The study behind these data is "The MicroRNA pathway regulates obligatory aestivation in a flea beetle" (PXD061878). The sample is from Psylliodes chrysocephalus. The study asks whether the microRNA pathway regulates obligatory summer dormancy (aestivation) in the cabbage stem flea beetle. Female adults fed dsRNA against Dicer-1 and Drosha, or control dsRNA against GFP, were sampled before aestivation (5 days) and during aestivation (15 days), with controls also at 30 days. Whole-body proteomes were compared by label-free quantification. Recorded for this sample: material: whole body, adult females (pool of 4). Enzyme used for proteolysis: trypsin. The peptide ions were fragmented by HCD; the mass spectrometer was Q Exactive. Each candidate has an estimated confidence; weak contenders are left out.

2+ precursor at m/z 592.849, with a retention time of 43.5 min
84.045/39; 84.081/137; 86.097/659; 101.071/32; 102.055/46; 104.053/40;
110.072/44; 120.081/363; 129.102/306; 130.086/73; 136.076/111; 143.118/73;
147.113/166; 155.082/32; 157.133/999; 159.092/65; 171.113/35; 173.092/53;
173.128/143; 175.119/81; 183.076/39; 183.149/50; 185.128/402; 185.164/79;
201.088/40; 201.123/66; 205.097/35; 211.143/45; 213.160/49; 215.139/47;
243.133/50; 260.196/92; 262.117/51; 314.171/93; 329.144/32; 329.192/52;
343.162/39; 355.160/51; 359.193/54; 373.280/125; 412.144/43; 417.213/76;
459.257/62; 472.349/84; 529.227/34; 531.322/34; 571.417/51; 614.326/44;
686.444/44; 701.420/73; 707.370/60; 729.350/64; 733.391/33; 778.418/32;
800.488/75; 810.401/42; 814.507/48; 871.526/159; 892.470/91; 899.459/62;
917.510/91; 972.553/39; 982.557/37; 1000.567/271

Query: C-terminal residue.
Lysine (K)

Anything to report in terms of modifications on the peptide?
No reportable modification.

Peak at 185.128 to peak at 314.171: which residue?
The match is glutamate (E): gap 129.043, residue mass 129.043.

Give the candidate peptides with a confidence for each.
AIEANDVVLLK
ID confidence: 99%

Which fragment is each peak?
a2 (157.13), imm(L/I) (86.10), b2 (185.13), y1-18 (129.10), y9 (1000.57), y1 (147.11), y8 (871.53), imm(K-17) (84.08), y3 (373.28), b3 (314.17), y2 (260.20), y4 (472.35), internal VL-28 (185.16), y7 (800.49), y1-17 (130.09), internal EA-28 (173.09), y5 (571.42), internal IE (243.13), internal VL (213.16), internal IE-28 (215.14), imm(E) (102.06), y6 (686.44), internal EA (201.09), imm(E-18) (84.05), internal EA-18 (183.08), y9-18 (982.56), internal NDV (329.14)